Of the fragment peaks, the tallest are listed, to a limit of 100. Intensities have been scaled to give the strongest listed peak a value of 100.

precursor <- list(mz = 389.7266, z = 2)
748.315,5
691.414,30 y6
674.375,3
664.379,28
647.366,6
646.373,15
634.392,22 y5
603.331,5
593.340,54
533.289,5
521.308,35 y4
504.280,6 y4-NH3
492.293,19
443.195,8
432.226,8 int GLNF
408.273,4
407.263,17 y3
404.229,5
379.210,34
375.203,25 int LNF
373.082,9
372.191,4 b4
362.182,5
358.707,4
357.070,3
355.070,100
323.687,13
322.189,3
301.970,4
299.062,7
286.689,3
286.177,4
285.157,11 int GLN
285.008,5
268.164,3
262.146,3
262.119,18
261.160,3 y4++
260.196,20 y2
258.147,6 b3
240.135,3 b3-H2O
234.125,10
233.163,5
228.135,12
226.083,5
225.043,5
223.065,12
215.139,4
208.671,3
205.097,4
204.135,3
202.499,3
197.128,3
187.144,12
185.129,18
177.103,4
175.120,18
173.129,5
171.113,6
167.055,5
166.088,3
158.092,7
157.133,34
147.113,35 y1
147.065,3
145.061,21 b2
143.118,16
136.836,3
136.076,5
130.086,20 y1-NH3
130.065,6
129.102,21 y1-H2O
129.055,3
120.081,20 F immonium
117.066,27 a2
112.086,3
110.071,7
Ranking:
#1 SGLNFIK 0.99
Molecular formula: C36H59N9O10
Monoisotopic mass: 777.4385 Da
Error: +0.2 ppm
Share of listed intensity explained: 36%
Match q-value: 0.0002
Residues whose order the peaks leave open: none

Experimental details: The proteins had been digested by trypsin. Measured on Q Exactive (HCD).